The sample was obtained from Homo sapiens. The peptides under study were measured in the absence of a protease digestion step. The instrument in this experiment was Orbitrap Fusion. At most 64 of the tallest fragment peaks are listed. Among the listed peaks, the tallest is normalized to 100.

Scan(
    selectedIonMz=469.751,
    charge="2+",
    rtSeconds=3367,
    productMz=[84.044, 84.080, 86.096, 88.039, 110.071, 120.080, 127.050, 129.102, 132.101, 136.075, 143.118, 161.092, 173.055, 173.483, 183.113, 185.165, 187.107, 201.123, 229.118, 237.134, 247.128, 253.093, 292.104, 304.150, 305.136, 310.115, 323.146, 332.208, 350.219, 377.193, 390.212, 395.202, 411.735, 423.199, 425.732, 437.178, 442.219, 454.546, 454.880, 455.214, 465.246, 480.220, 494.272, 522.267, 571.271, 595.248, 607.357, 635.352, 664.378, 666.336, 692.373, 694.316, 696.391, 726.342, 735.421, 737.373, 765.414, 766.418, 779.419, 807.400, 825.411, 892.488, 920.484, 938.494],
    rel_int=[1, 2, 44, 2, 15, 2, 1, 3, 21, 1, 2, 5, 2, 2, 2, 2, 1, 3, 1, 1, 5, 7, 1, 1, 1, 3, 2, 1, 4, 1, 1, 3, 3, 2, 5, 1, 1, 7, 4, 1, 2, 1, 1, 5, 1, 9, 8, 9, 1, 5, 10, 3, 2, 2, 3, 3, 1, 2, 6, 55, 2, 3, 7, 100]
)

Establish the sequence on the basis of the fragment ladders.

The neutral mass calculated from the precursor m/z 469.751 and charge 2+ is 937.487 Da.

y series, C-terminal end first, starting from the mass of water plus a proton (19.018):
y1 132.101: +113.083 = L/I
y2 247.128: +115.027 = D
y3 304.150: +57.022 = G
y 726.342: +422.192 = a gap (residues unknown)
y 825.411: +99.069 = V
From the final y ion to the whole peptide (MH+): 113.08 = L/I

b ladder, read from the N-terminal end, beginning with a proton (1.007):
b 350.219: +349.212 = a gap (residues unknown)
b 465.246: +115.027 = D
b 522.267: +57.021 = G
b 635.352: +113.085 = L/I
b 692.373: +57.021 = G
b 807.400: +115.027 = D
Spacing between the final b ion and MH+ minus water: 113.08 = L/I

Across the two ladders, b 350.219 to the complement of y 726.342: 137.06 = H

The peptide LVHDGLGDL is the match, with a theoretical mass of 937.487 Da. Note that the steps do not separate L from I.

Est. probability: 0.99
Fragment ions: 938.494 [p], 807.400 [b8], 86.096 [immonium L/I], 132.101 [y1], 110.071 [immonium H], 692.373 [b7], 635.352 [b6], 607.357 [a6], 253.093 [int. HD], 522.267 [b5], 247.128 [y2], 350.219 [b3], 310.115 [int. HDG], 395.202 [b8-18^2+], 465.246 [b4], 173.055 [int. DG], 88.039 [immonium D], 185.165 [a2], 423.199 [int. HDGL], 825.411 [y8], 726.342 [y7], 237.134 [int. VH], 304.150 [y3], 571.271 [y6-18], 664.378 [a7], 494.272 [a5], 332.208 [b3-18], 229.118 [y2-18]